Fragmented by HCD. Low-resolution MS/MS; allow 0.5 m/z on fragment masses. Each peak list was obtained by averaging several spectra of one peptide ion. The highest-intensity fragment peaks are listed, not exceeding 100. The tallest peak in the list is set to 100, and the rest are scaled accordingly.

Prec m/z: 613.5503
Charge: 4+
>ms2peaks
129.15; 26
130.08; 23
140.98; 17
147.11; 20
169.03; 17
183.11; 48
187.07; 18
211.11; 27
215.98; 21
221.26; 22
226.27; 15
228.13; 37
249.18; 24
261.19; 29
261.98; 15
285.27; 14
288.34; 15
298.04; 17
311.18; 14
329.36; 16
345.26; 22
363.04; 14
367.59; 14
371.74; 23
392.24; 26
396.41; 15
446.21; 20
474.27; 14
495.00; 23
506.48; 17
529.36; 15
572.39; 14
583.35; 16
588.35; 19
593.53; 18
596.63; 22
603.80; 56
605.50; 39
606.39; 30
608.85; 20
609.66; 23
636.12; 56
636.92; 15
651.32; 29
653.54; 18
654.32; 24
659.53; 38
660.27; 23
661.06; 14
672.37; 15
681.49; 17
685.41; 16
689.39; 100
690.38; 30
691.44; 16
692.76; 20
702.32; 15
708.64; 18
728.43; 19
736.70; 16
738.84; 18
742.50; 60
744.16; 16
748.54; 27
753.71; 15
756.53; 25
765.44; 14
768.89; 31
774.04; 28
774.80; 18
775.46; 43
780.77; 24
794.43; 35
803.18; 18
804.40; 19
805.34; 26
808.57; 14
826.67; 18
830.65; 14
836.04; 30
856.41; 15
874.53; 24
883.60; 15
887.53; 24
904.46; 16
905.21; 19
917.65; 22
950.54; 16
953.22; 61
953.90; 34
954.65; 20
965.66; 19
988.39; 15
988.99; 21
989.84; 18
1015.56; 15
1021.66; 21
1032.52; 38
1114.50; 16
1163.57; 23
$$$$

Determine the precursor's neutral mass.
2450.172 Da, the result of (m/z minus 1.00728) times 4.

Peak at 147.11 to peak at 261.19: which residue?
Difference 114.08, in line with asparagine (N) (residue mass 114.04).

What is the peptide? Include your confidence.
LNTFAPHASVIHMDIDPAEMNK, very high

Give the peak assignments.
129.15	y1-H2O
147.11	y1
211.11	b2-NH3
228.13	b2
261.19	y2
311.18	b3-H2O
392.24	y3
529.36	b5-H2O
636.12	b12-H2O++ or y17+++
659.53	y18+++
672.37	y6-NH3
689.39	y6
690.38	y6 iso1
742.50	y20+++
804.40	y7
836.04	y15++
904.46	y16++
953.22	y17++
1032.52	y9
1163.57	y10

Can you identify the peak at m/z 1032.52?
m/z 1032.52 is y9: the last 9 residues (DIDPAEMNK), charge 1+.